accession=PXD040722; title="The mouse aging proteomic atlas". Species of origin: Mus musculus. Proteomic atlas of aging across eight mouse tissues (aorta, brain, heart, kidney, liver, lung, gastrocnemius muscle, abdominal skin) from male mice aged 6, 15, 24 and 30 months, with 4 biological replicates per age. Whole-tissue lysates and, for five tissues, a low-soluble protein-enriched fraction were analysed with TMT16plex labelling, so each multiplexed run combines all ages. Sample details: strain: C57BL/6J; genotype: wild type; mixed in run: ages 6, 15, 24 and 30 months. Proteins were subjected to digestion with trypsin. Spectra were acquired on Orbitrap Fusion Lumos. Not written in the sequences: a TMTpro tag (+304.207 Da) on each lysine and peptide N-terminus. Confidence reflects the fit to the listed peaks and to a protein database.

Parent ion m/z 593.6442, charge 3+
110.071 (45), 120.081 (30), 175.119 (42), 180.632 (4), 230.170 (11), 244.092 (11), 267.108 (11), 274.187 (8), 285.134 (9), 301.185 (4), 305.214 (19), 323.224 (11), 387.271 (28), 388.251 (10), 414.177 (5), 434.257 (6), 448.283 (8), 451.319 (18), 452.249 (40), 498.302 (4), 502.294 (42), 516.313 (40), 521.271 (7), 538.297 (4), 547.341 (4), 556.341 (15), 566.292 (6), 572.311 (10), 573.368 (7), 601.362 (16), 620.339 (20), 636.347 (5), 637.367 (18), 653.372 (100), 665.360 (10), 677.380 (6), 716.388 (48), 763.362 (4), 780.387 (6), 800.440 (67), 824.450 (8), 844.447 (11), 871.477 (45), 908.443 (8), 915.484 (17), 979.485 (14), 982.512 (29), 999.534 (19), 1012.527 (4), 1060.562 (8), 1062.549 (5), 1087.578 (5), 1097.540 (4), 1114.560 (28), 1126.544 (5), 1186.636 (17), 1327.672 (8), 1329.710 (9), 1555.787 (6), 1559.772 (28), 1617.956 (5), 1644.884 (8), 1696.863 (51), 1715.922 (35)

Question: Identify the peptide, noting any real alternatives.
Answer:
1. M[Oxidation]NVDQAFHELVR: 0.99

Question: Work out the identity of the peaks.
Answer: y5 at 653.372; y6 at 800.440; b4-64 at 716.388; immonium H at 110.071; y7 at 871.477; y1 at 175.119; b2-64 at 502.294; y4 at 516.313; b1 at 452.249; immonium F at 120.081; y8-17 at 982.512; y3 at 387.271; y9 at 1114.560; tag ion at 305.214; y8 at 999.534; a3 at 637.367; b6-64 at 915.484; b3-64 at 601.362; b6 at 979.485; int. HE at 267.108; b5-64 at 844.447; int. DQ at 244.092; prec-64(3+) at 572.311; b3 at 665.360; int. FH at 285.134; b5 at 908.443; y11 at 1327.672; y2 at 274.187; b2 at 566.292; b4 at 780.387; y5-17 at 636.347; int. FHE at 414.177; b7 at 1126.544; b7-64 at 1062.549; b4-17 at 763.362; a2 at 538.297; y9-17 at 1097.540; y4-18 at 498.302

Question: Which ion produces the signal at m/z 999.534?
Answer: Peak m/z 999.534 -> y8: the last 8 residues (QAFHELVR), charge 1+.

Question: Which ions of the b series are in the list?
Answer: b1, b2, b3, b4, b5, b6 and b7.

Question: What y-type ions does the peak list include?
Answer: y1, y2, y3, y4, y5, y6, y7, y8, y9 and y11.

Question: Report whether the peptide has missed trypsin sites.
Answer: None.